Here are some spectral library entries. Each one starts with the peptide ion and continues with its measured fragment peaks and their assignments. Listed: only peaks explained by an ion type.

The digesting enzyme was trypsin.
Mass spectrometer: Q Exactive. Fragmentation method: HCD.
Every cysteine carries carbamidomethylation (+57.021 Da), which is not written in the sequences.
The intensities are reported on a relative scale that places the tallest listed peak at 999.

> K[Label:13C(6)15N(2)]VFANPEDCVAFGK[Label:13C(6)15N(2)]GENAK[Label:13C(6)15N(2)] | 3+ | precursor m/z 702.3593
<pre>
(937.50,260) = y9
(935.44,61) = y17^2
(909.45,66) = b8
(866.46,196) = y8
(769.36,207) = y14^2
(719.40,184) = y7
(551.30,83) = b5-NH3
(526.27,83) = y5
(342.13,80) = int. PED
(340.21,72) = y3
(155.13,79) = y1
(137.12,999) = y1-H2O
(133.04,55) = imm(C(cam))
(120.08,461) = imm(F)
(102.06,60) = imm(E)
</pre>
Probability correct: 99%

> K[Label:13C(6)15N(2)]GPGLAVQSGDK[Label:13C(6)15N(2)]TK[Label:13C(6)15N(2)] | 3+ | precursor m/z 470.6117
<pre>
(762.39,141) = y7-NH3
(651.37,282) = y6
(631.40,148) = b7
(564.34,117) = y5
(532.33,418) = b6
(461.30,113) = b5
(381.70,65) = y7-NH3^2
(256.17,67) = y2
(155.13,292) = y1
(137.12,999) = y1-H2O
(101.07,404) = imm(Q)
</pre>
Probability correct: 99%

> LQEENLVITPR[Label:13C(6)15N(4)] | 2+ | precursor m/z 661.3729
<pre>
(1080.60,999) = y9
(951.55,242) = y8
(708.46,137) = y6
(595.38,636) = y5
(496.31,535) = y4
(383.23,469) = y3
(282.18,411) = y2
(258.11,163) = int. QE
(242.15,822) = b2
(228.13,122) = int. NL
(225.12,190) = b2-NH3
(215.14,124) = int. IT
(200.14,637) = int. NL-CO
(187.14,195) = int. IT-CO
(185.13,233) = y1
(102.06,134) = imm(E)
(101.07,455) = imm(Q)
</pre>
Probability correct: 99%

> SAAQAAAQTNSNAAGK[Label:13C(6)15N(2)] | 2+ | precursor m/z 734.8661
<pre>
(1111.54,771) = y12
(1040.51,682) = y11
(969.47,653) = y10
(770.39,537) = y8
(669.34,198) = y7
(555.29,191) = y6
(358.17,289) = b4
(340.16,229) = b4-H2O
(271.14,299) = int. AAQ
(230.11,502) = b3
(212.15,198) = y2
(200.10,999) = int. AQ
(159.08,915) = b2
(137.12,201) = y1-H2O
(131.08,302) = a2
(101.07,547) = imm(Q)
</pre>
Probability correct: 99%

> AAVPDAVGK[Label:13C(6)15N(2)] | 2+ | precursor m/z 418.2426
<pre>
(693.40,122) = y7
(624.33,114) = b7
(594.34,999) = y6
(497.28,223) = y5
(383.19,289) = int. AVPD
(382.25,295) = y4
(311.22,243) = y3
(297.67,477) = y6^2
(284.12,679) = int. PDA
(242.15,227) = b3
(212.15,297) = y2
(155.13,203) = y1
(143.08,669) = b2
(137.12,257) = y1-H2O
(115.09,488) = a2
</pre>
Probability correct: 99%